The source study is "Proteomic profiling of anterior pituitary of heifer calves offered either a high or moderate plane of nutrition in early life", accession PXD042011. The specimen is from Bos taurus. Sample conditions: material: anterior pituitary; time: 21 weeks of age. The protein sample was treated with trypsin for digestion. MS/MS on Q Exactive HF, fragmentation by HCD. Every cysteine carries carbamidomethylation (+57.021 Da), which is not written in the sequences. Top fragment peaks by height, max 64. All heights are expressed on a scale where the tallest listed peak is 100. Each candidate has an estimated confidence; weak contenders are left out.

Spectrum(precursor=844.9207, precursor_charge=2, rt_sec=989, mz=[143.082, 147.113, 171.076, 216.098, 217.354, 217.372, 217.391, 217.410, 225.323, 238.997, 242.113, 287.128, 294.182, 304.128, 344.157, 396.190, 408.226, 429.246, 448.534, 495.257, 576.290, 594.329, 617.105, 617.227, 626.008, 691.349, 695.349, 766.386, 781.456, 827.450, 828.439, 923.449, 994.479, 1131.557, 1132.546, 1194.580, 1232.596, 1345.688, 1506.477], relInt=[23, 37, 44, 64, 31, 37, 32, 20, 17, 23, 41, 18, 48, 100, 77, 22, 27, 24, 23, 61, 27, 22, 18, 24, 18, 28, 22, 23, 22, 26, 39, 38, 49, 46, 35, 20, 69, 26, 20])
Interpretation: SQQITHANNTVSNFK
Estimated probability: 99%
Mods: none | Elemental formula: C71H113N23O25 | Calculated mass: 1687.8278 Da | Mass error: -0.6 ppm | Bonds covered: 12 of 14 | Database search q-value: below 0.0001 | From protein: Heat shock protein 105 kDa (HSPH1, Q0IIM3) | Protein positions: 54-68 | Protein's organism: Bos taurus | Precursor neutral mass: 1687.827 Da | Residues whose order the peaks leave open: S1-Q2
Labelled peaks: y1 = 147.113 | y2 = 294.182 | y3 = 408.226 | y4 = 495.257 | y5 = 594.329 | y10 = 1131.557 | y11 = 1232.596 | y12 = 1345.688 | b2 = 216.098 | b3 = 344.157 | b6 = 695.349 | b7 = 766.386 | b9 = 994.479 | b11 = 1194.580